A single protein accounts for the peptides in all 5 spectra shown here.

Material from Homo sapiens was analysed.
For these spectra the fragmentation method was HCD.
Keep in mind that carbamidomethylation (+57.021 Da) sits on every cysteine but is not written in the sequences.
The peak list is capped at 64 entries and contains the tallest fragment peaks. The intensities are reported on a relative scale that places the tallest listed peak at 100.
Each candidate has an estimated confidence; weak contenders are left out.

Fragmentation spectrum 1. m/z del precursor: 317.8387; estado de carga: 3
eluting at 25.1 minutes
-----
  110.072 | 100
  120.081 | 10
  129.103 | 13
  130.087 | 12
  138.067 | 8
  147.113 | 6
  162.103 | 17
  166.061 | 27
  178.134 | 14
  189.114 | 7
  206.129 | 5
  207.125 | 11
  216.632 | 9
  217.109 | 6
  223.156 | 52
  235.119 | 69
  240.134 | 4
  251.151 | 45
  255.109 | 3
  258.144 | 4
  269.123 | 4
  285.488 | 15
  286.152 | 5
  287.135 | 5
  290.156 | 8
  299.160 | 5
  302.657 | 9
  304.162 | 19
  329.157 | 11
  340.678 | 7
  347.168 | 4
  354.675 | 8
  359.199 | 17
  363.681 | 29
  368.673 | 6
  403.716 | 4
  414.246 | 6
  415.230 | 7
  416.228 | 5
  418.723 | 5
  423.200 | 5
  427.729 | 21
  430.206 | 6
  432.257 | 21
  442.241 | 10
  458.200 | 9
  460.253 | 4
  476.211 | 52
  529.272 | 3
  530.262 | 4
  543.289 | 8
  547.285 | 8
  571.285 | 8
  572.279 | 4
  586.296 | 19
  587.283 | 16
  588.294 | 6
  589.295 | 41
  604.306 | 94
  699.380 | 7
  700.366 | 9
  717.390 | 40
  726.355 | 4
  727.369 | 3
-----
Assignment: PHLGDREK
Certainty: 99%
Peak labels: 147.113 [y1], 432.257 [y3], 216.632 [y3^2+], 547.285 [y4], 604.306 [y5], 302.657 [y5^2+], 717.390 [y6], 359.199 [y6^2+], 427.729 [y7^2+], 285.488 [y7^3+], 235.119 [b2], 129.103 [y1-H2O], 130.087 [y1-NH3], 258.144 [y2-H2O], 414.246 [y3-H2O], 415.230 [y3-NH3], 529.272 [y4-H2O], 530.262 [y4-NH3], 586.296 [y5-H2O], 587.283 [y5-NH3], 699.380 [y6-H2O], 700.366 [y6-NH3], 418.723 [y7-H2O^2+], 217.109 [b2-H2O], 207.125 [a2], 223.156 [internal HL-CO], 251.151 [internal HL], 286.152 [internal RE], 329.157 [internal GDR], 423.200 [internal HLGD], 442.241 [internal LGDR], 458.200 [internal GDRE], 110.072 [imm. H]

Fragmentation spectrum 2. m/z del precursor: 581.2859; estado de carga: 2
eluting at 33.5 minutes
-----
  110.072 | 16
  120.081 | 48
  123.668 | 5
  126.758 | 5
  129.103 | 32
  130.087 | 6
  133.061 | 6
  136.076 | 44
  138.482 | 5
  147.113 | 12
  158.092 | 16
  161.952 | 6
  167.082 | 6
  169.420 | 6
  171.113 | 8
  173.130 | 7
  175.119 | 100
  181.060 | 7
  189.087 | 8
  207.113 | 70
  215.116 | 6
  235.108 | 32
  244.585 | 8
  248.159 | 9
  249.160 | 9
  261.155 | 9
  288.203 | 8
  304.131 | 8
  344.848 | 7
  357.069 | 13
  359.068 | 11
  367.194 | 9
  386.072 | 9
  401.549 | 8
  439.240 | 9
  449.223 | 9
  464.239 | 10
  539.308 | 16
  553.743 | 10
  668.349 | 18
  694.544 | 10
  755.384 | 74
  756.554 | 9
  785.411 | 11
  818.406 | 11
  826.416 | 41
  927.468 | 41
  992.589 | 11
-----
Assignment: SFTASENHLR
Certainty: 99%
Peak labels: 175.119 [y1], 288.203 [y2], 539.308 [y4], 668.349 [y5], 755.384 [y6], 826.416 [y7], 927.468 [y8], 464.239 [y8^2+], 235.108 [b2], 158.092 [y1-NH3], 207.113 [a2], 110.072 [imm. H], 120.081 [imm. F]

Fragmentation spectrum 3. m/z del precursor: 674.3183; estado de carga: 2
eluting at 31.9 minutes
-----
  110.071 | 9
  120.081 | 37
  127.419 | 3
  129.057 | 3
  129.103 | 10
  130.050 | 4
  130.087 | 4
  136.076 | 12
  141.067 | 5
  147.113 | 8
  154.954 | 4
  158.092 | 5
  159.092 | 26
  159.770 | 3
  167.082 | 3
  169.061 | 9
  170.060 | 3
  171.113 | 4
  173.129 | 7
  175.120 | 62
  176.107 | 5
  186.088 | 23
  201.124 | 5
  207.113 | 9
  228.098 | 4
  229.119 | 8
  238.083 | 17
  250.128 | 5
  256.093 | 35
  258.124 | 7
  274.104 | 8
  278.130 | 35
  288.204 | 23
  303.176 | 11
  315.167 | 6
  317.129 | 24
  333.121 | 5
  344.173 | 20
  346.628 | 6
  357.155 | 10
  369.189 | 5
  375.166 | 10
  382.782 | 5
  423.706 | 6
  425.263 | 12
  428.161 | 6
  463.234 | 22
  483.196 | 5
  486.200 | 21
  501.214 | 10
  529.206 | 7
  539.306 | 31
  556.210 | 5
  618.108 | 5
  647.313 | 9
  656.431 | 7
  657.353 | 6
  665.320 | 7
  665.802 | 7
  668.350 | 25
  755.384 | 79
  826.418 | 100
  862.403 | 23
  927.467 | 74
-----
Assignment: [Acetyl]-SGSFTASENHLR
Certainty: 99%
Peak labels: 175.120 [y1], 288.204 [y2], 425.263 [y3], 539.306 [y4], 668.350 [y5], 755.384 [y6], 826.418 [y7], 927.467 [y8], 130.050 [b1], 274.104 [b3], 158.092 [y1-NH3], 369.189 [y6-H2O^2+], 169.061 [b2-H2O], 256.093 [b3-H2O], 665.320 [prec-H2O^2+], 665.802 [prec-NH3^2+], 110.071 [imm. H], 120.081 [imm. F]

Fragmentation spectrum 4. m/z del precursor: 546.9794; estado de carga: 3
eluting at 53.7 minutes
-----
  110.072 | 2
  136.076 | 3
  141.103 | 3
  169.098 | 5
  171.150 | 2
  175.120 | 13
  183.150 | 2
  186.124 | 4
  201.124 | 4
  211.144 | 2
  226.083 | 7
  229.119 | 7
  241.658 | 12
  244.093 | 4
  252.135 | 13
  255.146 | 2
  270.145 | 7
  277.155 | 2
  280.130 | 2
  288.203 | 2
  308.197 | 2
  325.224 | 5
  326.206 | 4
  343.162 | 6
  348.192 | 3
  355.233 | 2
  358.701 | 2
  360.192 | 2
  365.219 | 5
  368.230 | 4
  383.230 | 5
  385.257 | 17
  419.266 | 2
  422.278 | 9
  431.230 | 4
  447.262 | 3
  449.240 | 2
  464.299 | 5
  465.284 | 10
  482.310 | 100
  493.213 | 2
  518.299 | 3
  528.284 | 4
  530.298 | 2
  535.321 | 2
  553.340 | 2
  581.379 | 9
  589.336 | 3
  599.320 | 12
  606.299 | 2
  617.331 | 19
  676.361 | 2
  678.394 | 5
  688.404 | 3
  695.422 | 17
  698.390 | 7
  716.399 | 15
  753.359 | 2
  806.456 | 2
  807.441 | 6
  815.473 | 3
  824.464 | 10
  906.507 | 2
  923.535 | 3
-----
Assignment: PATLYAVVENVPPLR
Certainty: 99%
Peak labels: 175.120 [y1], 288.203 [y2], 385.257 [y3], 482.310 [y4], 241.658 [y4^2+], 581.379 [y5], 695.422 [y6], 824.464 [y7], 923.535 [y8], 169.098 [b2], 270.145 [b3], 383.230 [b4], 617.331 [b6], 716.399 [b7], 815.473 [b8], 368.230 [y3-NH3], 464.299 [y4-H2O], 465.284 [y4-NH3], 678.394 [y6-NH3], 806.456 [y7-H2O], 807.441 [y7-NH3], 906.507 [y8-NH3], 252.135 [b3-H2O], 365.219 [b4-H2O], 528.284 [b5-H2O], 599.320 [b6-H2O], 698.390 [b7-H2O], 141.103 [a2], 355.233 [a4], 589.336 [a6], 688.404 [a7], 183.150 [internal PL-CO], 201.124 [internal VE-CO], 211.144 [internal PL], 226.083 [internal EN-H2O], 229.119 [internal VE], 244.093 [internal EN], 277.155 [internal LY], 308.197 [internal PPL], 343.162 [internal VEN], 348.192 [internal LYA], 447.262 [internal LYAV], 449.240 [internal ATLY], 136.076 [imm. Y]

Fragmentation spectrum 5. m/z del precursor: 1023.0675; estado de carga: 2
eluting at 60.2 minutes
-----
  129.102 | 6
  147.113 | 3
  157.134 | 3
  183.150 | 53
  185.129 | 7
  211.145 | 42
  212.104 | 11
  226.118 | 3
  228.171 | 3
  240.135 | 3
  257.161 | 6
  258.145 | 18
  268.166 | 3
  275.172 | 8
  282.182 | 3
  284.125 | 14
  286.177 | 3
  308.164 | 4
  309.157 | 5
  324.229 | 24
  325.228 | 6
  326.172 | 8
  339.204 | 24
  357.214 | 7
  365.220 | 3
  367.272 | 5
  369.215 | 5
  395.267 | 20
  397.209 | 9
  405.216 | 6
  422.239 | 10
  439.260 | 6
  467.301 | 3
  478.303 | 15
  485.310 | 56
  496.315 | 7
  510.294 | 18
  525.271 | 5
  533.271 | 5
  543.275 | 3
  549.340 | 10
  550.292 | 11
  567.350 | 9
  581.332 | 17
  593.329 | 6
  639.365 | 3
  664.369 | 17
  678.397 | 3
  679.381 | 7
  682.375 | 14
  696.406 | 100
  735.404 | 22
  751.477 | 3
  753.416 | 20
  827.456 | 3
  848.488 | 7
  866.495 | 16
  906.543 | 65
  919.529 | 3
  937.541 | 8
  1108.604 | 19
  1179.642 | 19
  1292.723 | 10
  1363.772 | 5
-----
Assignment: ADPILATALASDPIPNPLQK
Certainty: 99%
Peak labels: 147.113 [y1], 275.172 [y2], 485.310 [y4], 696.406 [y6], 906.543 [y8], 1108.604 [y10], 1179.642 [y11], 1292.723 [y12], 1363.772 [y13], 284.125 [b3], 397.209 [b4], 510.294 [b5], 581.332 [b6], 682.375 [b7], 753.416 [b8], 866.495 [b9], 937.541 [b10], 129.102 [y1-H2O], 257.161 [y2-H2O], 258.145 [y2-NH3], 467.301 [y4-H2O], 679.381 [y6-NH3], 664.369 [b7-H2O], 735.404 [b8-H2O], 848.488 [b9-H2O], 919.529 [b10-H2O], 369.215 [a4], 157.134 [internal LA-CO], 183.150 [internal PI-CO], 185.129 [internal LA], 211.145 [internal PI], 212.104 [internal PN], 268.166 [internal LAT-H2O], 286.177 [internal LAT], 309.157 [internal PNP], 324.229 [internal PIL], 326.172 [internal DPI], 339.204 [internal PLQ], 357.214 [internal LATA], 395.267 [internal PILA], 422.239 [internal PIPN], 496.315 [internal PILAT], 567.350 [internal PILATA]

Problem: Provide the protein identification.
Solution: Tumor necrosis factor receptor superfamily member 1A (TNFRSF1A, P19438).

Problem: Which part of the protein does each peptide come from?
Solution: PHLGDREK (32-39), SGSFTASENHLR (86-97), SFTASENHLR (88-97), ADPILATALASDPIPNPLQK (321-340), PATLYAVVENVPPLR (356-370).

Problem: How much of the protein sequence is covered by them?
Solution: In residues: 55 of 455, or 12%.